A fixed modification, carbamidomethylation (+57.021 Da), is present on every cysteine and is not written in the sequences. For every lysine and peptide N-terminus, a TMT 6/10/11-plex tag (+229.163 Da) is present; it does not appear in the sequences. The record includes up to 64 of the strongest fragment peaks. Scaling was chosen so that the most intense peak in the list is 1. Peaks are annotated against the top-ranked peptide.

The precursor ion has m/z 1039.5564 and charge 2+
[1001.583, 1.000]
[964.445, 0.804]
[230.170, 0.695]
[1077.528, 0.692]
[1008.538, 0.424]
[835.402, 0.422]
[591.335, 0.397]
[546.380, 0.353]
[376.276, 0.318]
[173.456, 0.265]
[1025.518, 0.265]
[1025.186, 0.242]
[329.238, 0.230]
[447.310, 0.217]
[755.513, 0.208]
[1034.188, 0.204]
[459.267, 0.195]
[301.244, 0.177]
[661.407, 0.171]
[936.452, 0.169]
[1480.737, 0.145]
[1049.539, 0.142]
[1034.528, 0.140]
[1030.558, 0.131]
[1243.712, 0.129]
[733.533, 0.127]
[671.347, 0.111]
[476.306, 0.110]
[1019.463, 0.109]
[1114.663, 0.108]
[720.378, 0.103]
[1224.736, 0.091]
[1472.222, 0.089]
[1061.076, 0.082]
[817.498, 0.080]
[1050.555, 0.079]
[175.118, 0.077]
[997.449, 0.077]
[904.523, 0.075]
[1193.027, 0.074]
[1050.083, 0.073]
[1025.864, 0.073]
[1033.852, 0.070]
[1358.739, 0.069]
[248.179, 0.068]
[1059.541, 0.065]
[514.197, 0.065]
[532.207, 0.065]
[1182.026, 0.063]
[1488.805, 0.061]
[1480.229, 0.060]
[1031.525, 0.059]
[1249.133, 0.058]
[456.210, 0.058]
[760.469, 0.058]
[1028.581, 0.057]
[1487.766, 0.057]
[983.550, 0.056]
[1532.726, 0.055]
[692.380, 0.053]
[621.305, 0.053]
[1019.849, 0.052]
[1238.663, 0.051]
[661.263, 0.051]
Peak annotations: y1 +K (376.276); y2 +A (447.310); y3 +V (546.380); y4 +D (661.407); y5 +V (760.469); y6 +G (817.498); y7 +S (904.523); y8 +P (1001.583); y9 +I (1114.663); y10 +E (1243.712); y11 +D (1358.739); y12 +E (1487.766); b1 +V (329.238); b2 +F (476.306); b3 +D (591.335); b4 +E (720.378); b5 +D (835.402); b6 +E (964.445); b7 +I (1077.528); b12 (1532.726); a1 (301.244); a4 (692.380); a6 (936.452); a7 (1049.539); precursor-H2O^2 (1030.558); internal PSGVD (456.210); cleaved tag (230.170)
Peptide call: VFDEDEIPSGVDVAK
Reliability: 0.99
Other candidates: n/a
Modifications: only the fixed ones; Calculated monoisotopic mass: 2077.0985 Da; Mass error: -0.1 ppm; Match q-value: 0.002; From protein: Plastocyanin major isoform, chloroplastic (DRT112, P42699); Species: Arabidopsis thaliana

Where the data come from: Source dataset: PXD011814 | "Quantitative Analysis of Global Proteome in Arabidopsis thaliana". This sample is of Arabidopsis thaliana origin. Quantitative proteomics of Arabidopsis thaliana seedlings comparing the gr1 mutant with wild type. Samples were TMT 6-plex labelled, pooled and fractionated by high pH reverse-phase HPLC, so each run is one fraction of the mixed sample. The sample: material: seedling. Proteolysis: trypsin. Mass spectrometer: Q Exactive. Fragmentation method: HCD.